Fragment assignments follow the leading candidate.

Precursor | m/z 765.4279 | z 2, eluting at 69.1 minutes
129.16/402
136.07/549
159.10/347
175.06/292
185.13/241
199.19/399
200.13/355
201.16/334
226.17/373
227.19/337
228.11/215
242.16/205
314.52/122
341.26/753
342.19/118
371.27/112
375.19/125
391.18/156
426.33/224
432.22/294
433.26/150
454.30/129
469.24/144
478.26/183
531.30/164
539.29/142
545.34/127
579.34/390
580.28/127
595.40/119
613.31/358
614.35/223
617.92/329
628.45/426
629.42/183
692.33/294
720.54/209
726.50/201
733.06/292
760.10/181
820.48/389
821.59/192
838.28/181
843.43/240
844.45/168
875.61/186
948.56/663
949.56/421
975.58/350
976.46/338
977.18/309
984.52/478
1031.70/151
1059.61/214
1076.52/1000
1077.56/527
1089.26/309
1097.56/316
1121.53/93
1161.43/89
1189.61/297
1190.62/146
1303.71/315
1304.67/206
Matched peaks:
- y1 +R, 175.06
- y3 +SL, 375.19
- y4 +C, 478.26
- y5 +T, 579.34
- y6 +L, 692.33
- y7 +Q, 820.48
- y8 +Q, 948.56
- y9 +Q, 1076.52
- y10 +I, 1189.61
- y10^2, 595.40
- y11 +N, 1303.71
- b3 +LLN, 341.26
- b4 +I, 454.30
- y9-NH3, 1059.61
- a2, 199.19
- a4, 426.33
- y5 isotope, 580.28
- y7 isotope, 821.59
- y8 isotope, 949.56
- y9 isotope, 1077.56
- y10 isotope, 1190.62
- y11 isotope, 1304.67
Candidates:
1) LLNIQQQLTCSLR (confidence 99%)
PTMs: none
Chemical formula: C65H116N20O20S
Calculated monoisotopic mass: 1528.8395 Da
Precursor error: +1.1 ppm
Cleavages seen: 10 of 12
Source protein: Cytospin-B (Specc1, Q5SXY1)
Neutral mass: 1528.841 Da
Residues the ladder does not order: S11-L12

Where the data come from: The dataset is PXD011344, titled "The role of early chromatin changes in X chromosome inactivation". Sample from Mus musculus. Recorded for this sample: strain: TX1072 female embryonic stem cell line or derived clone; material: embryonic stem cell nuclear extract; extract: anti-FLAG immunoprecipitation, on-bead digest. Proteins were digested with trypsin. MS instrument: Orbitrap Fusion | fragmentation: HCD. Fragment masses are of low resolution, good to about 0.5 m/z.